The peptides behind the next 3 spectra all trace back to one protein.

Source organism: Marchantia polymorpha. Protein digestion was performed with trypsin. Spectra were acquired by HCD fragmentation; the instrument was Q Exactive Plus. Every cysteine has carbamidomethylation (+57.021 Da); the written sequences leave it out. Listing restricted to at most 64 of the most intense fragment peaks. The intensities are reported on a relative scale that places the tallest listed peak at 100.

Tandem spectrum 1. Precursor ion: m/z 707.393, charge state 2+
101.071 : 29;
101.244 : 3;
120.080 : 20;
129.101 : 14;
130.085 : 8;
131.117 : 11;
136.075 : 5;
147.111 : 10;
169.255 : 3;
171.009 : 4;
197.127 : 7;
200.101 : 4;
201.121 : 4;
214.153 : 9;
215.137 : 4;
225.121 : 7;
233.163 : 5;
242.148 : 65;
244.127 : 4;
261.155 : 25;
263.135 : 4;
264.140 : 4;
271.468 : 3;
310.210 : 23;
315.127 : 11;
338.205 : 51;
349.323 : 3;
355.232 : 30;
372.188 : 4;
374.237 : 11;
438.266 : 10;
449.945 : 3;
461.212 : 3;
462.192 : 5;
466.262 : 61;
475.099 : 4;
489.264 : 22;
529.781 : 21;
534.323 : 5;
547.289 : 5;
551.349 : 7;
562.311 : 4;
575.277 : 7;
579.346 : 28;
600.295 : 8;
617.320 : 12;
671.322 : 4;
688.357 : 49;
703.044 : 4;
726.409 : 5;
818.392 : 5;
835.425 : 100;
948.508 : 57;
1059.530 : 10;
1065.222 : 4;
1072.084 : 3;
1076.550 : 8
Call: [-17.0265]-QLLQIFAQDLNK
Conf.: 99%
Fragment assignments: y7 at 835.425, LQ internal at 242.148, b4 at 466.262, y8 at 948.508, b3 at 338.205, y6 at 688.357, LLQ internal at 355.232, imm(Q) at 101.071, b5 at 579.346, y2 at 261.155, a3 at 310.210, y4 at 489.264, y9-H2O^2 at 529.781, imm(F) at 120.080, y1-H2O at 129.101, y5 at 617.320, y3 at 374.237, AQD internal at 315.127, y9-NH3 at 1059.530, a4 at 438.266, y1 at 147.111, LQ-CO internal at 214.153, y5-NH3 at 600.295, y1-NH3 at 130.085, a2 at 197.127, a5 at 551.349, b2 at 225.121, FAQD internal at 462.192, b6 at 726.409, y7-NH3 at 818.392, y2-NH3 at 244.127, AQ internal at 200.101

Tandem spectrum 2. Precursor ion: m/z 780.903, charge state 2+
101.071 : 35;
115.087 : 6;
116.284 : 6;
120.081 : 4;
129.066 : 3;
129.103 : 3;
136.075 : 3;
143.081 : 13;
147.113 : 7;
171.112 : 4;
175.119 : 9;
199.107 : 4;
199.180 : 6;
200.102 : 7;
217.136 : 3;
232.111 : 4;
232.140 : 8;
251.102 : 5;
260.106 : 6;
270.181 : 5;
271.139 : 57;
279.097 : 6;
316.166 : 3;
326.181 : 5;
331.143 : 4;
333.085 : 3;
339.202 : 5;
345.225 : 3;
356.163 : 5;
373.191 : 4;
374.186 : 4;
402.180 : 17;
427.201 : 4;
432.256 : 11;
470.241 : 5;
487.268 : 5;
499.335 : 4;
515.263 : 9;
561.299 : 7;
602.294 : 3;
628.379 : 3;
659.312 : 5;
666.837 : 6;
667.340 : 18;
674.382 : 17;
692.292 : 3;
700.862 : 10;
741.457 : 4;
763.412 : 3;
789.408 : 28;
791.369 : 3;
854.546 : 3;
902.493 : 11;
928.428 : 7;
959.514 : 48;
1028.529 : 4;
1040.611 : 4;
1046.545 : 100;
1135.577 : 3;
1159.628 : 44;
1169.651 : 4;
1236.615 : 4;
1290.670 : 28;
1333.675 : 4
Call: AAQMLSGIDLESGIR
Conf.: 99%
Fragment assignments: y10 at 1046.545, b3 at 271.139, y9 at 959.514, y11 at 1159.628, imm(Q) at 101.071, y12 at 1290.670, y7 at 789.408, y6 at 674.382, b4 at 402.180, b2 at 143.081, y4 at 432.256, y8 at 902.493, y13-H2O^2 at 700.862, y1 at 175.119, b5 at 515.263, y5 at 561.299, AQ internal at 200.102, QM internal at 260.106, a2 at 115.087, b7 at 659.312, a5 at 487.268, GI internal at 171.112, AQM internal at 331.143, y10-H2O at 1028.529, QML internal at 373.191, a4 at 374.186, QM-CO internal at 232.111, y3 at 345.225, b6 at 602.294

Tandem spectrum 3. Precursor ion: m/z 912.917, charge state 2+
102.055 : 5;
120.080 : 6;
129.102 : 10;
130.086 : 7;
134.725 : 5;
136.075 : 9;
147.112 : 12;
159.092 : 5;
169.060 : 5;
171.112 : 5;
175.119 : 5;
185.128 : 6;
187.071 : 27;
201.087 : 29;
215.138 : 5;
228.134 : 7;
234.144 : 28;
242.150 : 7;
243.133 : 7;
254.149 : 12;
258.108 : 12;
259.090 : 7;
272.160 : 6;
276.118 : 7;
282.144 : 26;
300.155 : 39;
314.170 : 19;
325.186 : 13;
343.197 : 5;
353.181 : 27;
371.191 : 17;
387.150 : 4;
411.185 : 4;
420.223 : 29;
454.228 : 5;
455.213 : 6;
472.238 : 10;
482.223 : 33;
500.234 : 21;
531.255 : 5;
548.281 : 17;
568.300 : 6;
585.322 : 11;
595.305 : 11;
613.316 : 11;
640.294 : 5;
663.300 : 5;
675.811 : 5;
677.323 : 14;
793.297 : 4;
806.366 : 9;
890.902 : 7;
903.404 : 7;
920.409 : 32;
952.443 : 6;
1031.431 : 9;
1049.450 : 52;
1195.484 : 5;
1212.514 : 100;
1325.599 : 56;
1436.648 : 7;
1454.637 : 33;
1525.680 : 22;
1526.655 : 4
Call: EGLAELYENEEQWSK
Conf.: 99%
Fragment assignments: y9 at 1212.514, y10 at 1325.599, y8 at 1049.450, b3 at 300.155, b5-H2O at 482.223, y11 at 1454.637, y7 at 920.409, AE internal at 201.087, y3 at 420.223, y2 at 234.144, b2 at 187.071, b4-H2O at 353.181, b3-H2O at 282.144, y12 at 1525.680, b5 at 500.234, LAE internal at 314.170, y4 at 548.281, b4 at 371.191, y5 at 677.323, y1 at 147.112, EQ internal at 258.108, b6 at 613.316, a6 at 585.322, b6-H2O at 595.305, y1-H2O at 129.102, a5 at 472.238, y8-H2O at 1031.431, imm(Y) at 136.075, y6 at 806.366, EE internal at 259.090, EL internal at 243.133, GLA internal at 242.150, y1-NH3 at 130.086, LA internal at 185.128, a3 at 272.160, a4 at 343.197, b2-H2O at 169.060, EL-CO internal at 215.138, GL internal at 171.112, y4-NH3 at 531.255, a1 at 102.055, y10^2 at 663.300, y9-NH3 at 1195.484, imm(W) at 159.092, EEQ internal at 387.150

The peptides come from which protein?
COP9 signalosome complex subunit 4 (AXG93_267s1160, A0A176VJ99).

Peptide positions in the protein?
QLLQIFAQDLNK (145-156), EGLAELYENEEQWSK (189-203), AAQMLSGIDLESGIR (204-218).

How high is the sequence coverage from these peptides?
Covered residues: 42/477 (9%).